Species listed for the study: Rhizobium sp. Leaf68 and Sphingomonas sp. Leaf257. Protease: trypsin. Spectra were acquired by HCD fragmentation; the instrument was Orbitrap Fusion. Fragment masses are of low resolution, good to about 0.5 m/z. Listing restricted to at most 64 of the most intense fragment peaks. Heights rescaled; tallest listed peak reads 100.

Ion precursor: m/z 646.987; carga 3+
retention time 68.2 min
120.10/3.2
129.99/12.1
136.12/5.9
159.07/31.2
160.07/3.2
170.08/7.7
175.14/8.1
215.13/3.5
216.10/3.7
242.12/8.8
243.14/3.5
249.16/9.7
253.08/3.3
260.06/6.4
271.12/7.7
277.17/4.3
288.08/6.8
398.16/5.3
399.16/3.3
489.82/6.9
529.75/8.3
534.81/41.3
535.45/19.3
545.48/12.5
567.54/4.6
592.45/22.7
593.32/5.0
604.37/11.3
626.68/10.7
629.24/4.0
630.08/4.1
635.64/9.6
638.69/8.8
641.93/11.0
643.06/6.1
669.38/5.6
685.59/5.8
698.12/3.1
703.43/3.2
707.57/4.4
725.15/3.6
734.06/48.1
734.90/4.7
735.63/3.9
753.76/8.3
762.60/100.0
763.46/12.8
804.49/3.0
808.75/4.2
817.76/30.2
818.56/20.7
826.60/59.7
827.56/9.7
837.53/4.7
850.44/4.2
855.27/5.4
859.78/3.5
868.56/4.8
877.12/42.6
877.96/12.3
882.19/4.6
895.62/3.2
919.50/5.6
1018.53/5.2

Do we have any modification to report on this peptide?
No.

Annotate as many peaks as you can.
175.14 [y1], 669.38 [y5], 534.81 [y9(2+)], 592.45 [y10(2+)], 641.93 [y11(2+)], 685.59 [y12(2+)], 734.06 [y13(2+)], 762.60 [y14(2+)], 826.60 [y15(2+)], 877.12 [y16(2+)], 288.08 [b2], 635.64 [b12(2+)], 545.48 [y15-H2O(3+)], 398.16 [b3-H2O], 260.06 [a2], 120.10 [F immonium], 159.07 [W immonium]

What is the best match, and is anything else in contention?
WTQGPSVDGRGEFTVFR
Confidence: secure

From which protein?
Catalase (HKX05_01145, A0A7Y7QY17, Sphingomonas sanguinis), residues 242 to 258 (not unique: other genes encoding it, 1).

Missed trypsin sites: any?
1 skipped, after R10.

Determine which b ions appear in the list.
b2 and b12.

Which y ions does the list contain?
y1, y5, y9, y10, y11, y12, y13, y14, y15 and y16.